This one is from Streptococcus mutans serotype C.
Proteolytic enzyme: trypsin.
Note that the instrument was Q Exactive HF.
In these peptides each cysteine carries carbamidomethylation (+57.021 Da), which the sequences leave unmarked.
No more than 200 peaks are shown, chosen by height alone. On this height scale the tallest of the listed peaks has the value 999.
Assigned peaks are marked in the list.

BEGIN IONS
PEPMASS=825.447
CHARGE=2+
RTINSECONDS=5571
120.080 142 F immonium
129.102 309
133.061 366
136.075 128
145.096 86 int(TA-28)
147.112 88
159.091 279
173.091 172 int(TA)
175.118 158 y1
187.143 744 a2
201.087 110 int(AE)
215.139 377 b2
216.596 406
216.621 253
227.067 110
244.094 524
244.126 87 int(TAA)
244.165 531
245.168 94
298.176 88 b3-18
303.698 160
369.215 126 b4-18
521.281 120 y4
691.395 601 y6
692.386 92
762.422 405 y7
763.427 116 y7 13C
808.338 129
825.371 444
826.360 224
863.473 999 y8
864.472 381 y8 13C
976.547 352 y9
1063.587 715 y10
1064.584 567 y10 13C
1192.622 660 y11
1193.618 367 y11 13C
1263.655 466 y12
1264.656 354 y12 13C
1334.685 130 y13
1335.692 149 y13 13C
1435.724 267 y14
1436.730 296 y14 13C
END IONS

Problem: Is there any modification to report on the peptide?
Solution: Nope.

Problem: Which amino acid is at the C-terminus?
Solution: Arginine, written R.

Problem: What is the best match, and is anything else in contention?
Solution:
1) TITAAESLTAGLFQAR - 99%

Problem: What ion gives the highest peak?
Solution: The signal at m/z 863.473 is annotated y8: the last 8 residues (TAGLFQAR), charge 1+.